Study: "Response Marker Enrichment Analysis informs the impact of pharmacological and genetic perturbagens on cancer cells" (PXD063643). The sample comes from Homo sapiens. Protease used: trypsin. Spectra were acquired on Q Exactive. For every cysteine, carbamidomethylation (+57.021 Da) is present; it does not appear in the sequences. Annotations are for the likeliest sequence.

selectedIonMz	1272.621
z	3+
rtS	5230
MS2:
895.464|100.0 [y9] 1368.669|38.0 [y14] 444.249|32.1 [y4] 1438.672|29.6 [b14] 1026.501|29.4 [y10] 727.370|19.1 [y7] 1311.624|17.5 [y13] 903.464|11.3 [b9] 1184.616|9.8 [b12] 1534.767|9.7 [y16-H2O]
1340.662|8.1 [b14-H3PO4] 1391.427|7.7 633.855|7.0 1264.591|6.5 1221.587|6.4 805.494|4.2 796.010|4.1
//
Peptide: APPLPDSPQPLAS(ph)SPGPW(ox)GLEALAGGDLMPAPADPTAR via the M+2 peak
Estimated confidence: 35%
Other possibilities: APPLPDSPQPLAS(ph)SP(ox)GPWGLEALAGGDLMPAPADPTAR via the M+2 peak (20%)
Same sequence; the site is what is uncertain.